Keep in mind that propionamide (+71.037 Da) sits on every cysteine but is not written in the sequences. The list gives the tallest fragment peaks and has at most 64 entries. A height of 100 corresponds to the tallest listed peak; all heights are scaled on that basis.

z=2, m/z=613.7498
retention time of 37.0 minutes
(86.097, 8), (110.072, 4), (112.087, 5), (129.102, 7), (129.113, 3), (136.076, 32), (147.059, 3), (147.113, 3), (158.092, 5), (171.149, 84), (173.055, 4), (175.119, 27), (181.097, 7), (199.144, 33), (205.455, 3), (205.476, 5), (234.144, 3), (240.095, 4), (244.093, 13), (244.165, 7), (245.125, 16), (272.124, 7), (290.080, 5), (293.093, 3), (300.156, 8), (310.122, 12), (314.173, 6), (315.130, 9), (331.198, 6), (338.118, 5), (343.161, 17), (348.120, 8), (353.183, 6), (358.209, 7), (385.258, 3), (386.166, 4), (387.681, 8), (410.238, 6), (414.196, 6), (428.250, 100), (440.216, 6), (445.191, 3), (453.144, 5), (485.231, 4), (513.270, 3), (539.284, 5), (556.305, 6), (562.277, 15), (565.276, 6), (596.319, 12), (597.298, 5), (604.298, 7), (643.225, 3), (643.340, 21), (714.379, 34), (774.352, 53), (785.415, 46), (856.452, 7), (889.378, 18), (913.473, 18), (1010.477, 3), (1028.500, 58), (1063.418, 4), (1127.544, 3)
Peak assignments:
y6: 774.352
Y immonium: 136.076
y1: 175.119
y7: 889.378
y4: 562.277
a2: 310.122
y6^2: 387.681
b2: 338.118
y1-NH3: 158.092
b3: 453.144
R-NH3 immonium: 112.087
y8: 1063.418
H immonium: 110.072
R immonium: 129.113
y7^2: 445.191
Possible peptides:
- YCDPDSYHR: high
PTMs: only the fixed ones; Molecular formula: C52H71N15O18S; Share of listed intensity explained: 23%; Cleavages seen: 5 of 8; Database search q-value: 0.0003; Species: Homo sapiens; Residues the ladder does not order: P4-D5, S6-H8

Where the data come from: Taxon: Homo sapiens. Whole-cell lysates of DIPG cells immunoprecipitated with anti-Flag affinity gel, eluates run on SDS-PAGE, Coomassie-stained bands excised, in-gel digested and analysed by LC-MS/MS on a Q Exactive HF; database search against human UniProt at 1% FDR. Conditions of this sample: material: anti-Flag immunoprecipitate from whole-cell lysate; extract: Flag affinity pull-down, SDS-PAGE gel bands. Proteolysis was carried out with trypsin. Instrument = Q Exactive HF; fragmentation = HCD.